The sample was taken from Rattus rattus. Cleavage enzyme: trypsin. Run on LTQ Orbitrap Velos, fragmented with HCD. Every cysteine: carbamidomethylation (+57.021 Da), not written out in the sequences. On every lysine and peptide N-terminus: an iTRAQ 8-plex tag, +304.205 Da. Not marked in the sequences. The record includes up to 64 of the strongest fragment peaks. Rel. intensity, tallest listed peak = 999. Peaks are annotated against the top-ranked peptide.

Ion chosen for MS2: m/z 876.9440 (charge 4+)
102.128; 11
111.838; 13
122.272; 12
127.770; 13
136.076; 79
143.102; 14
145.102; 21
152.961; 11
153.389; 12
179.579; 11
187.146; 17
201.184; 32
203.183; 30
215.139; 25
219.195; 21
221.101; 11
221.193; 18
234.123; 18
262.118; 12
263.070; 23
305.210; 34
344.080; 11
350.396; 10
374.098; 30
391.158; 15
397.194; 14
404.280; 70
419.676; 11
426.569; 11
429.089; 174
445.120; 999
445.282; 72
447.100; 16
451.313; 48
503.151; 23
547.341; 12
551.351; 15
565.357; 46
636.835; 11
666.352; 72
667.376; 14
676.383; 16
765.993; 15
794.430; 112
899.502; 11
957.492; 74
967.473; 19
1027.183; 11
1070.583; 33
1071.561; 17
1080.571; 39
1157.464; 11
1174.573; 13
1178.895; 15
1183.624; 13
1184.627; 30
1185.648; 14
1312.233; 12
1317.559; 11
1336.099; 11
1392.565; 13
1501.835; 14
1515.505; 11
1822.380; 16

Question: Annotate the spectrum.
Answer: 451.313: y1, 565.357: y2, 967.473: y5, 1080.571: y6, 404.280: b1, 551.351: b2, 666.352: b3, 794.430: b4, 957.492: b5, 1070.583: b6, 1184.627: b7, 547.341: y2-H2O, 676.383: y3-NH3, 391.158: internal-FDQ, 136.076: imm. Y, 305.210: tag ion, 1185.648: b7+i

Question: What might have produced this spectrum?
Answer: VFDQYLNFITLEEDM[+15.9949]FVLCNQNK
Match confidence: 99%

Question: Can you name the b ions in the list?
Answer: b1, b2, b3, b4, b5, b6 and b7.

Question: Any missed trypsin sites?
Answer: No missed sites.

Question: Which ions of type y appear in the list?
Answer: y1, y2, y5 and y6.

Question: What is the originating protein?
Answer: Sec1 family domain-containing protein 1 (Scfd1, Q62991, Rattus norvegicus), residues 141 to 163.